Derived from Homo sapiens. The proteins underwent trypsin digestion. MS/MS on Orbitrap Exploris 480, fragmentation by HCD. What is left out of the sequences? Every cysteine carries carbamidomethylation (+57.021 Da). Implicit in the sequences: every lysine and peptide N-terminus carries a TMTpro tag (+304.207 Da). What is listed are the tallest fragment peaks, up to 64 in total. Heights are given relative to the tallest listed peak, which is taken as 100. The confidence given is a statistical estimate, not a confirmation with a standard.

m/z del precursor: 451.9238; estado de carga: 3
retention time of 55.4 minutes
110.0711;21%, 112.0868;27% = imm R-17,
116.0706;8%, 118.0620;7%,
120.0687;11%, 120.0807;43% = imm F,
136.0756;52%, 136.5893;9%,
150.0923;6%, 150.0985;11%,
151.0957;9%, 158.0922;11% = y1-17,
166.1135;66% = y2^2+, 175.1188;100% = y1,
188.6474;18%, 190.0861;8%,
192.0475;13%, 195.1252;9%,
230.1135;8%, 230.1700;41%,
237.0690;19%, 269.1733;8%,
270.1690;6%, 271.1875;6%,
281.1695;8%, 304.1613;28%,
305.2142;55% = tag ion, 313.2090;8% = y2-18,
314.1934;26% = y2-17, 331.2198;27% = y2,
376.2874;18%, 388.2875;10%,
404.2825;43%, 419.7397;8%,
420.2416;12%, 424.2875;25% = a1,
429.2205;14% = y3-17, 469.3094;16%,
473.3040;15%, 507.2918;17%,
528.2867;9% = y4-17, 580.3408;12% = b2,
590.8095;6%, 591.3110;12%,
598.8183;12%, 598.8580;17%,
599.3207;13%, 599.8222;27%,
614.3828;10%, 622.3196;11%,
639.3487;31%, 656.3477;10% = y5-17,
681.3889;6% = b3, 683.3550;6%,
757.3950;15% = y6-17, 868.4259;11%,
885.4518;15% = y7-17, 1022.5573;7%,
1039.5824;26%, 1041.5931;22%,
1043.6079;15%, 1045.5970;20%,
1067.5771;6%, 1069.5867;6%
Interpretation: FQTQVDRR (95%)
Precursor error: +0.8 ppm
Matched intensity: 40%
Backbone bonds with an ion: 4 of 7
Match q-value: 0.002
Protein's organism: Homo sapiens